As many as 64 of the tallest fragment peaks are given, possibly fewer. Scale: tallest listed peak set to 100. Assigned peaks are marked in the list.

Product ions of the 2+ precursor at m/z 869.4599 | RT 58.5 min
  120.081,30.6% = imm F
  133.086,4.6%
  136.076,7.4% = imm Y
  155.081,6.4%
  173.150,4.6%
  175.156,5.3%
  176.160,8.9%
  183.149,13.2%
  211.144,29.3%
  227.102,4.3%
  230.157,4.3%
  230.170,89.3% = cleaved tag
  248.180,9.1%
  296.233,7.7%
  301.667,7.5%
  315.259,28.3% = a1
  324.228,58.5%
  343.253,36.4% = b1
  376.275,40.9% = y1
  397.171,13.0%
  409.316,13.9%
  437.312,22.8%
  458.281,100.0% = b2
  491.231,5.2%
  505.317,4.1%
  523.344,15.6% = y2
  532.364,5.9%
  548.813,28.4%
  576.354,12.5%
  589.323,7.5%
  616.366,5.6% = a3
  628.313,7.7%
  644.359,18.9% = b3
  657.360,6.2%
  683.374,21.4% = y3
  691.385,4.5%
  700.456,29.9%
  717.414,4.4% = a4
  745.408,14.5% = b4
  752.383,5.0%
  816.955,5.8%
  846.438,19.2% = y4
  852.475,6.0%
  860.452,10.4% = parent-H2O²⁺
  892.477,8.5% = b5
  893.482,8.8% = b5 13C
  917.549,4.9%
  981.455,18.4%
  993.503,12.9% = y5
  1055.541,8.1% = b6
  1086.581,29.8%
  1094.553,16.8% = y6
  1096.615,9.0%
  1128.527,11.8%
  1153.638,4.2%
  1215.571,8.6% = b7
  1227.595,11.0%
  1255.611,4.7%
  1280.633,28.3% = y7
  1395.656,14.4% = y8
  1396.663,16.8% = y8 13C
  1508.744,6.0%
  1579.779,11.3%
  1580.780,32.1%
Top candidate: [TMT6plex]-IDWTFYC[Carbamidomethyl]FK[TMT6plex], probability 99%
Error: +2.9 ppm; Share of listed intensity explained: 54%; Bonds covered: 8 of 8; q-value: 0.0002; Precursor neutral mass: 1736.905 Da; Residues whose order the peaks leave open: none

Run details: The sample material stems from Oceanidesulfovibrio marinus. Recorded for this sample: run type: fraction series; strain: CS1; material: cells. Cleaved with trypsin. Note that the data were acquired on Q Exactive Plus with HCD fragmentation.